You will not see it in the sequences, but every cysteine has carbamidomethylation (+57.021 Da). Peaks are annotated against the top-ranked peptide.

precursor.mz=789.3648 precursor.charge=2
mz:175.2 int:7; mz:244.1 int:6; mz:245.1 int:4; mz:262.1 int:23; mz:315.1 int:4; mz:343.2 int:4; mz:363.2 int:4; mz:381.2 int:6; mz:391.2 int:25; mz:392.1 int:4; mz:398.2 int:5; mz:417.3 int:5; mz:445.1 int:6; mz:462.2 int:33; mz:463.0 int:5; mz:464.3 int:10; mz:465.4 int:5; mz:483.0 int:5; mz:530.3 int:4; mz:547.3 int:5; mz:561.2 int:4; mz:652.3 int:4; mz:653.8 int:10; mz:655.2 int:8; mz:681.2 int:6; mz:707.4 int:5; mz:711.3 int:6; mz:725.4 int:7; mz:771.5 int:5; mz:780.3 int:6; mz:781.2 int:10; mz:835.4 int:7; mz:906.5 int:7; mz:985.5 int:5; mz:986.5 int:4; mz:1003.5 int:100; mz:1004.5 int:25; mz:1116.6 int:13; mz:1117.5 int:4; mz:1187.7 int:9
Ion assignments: y1 +R = 175.2 | y4 +TST = 464.3 | y7 +GAD = 707.4 | y9 +GA = 835.4 | y10 +A = 906.5 | y11 +P = 1003.5 | y12 +L = 1116.6 | y13 +A = 1187.7 | b2 +M(+15.99)N = 262.1 | b3 +E = 391.2 | b4 +A = 462.2 | y5-H2O = 561.2 | y11-H2O = 985.5 | b2-H2O = 244.1 | b4-NH3 = 445.1 | b6-NH3 = 655.2 | b7-H2O = 725.4 | a5 = 547.3 | precursor-H2O++ = 780.3 | b3 isotope = 392.1 | b4 isotope = 463.0 | y11 isotope = 1004.5 | y12 isotope = 1117.5
What it could be: {"M(+15.99)NEALPAGAGADTSTR": 0.99}
Theoretical neutral mass: 1576.7151 Da; Precursor error: -0.1 ppm; Explained intensity: 78%; Bonds covered: 9 of 15; Taxon: Mycolicibacterium smegmatis; Residues whose order the peaks leave open: M1-N2, G8-A9, G10-D12, T13-T15

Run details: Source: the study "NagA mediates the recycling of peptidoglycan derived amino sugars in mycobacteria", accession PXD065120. The specimen is from Mycolicibacterium smegmatis. Sample conditions: material: whole cells; medium: Middlebrook 7H9; time: mid-exponential phase (OD600 0.8); genotype: nagA deletion mutant. Proteolysis: trypsin. Data were collected on Orbitrap Fusion. The fragment scans are low resolution (about ±0.5 m/z).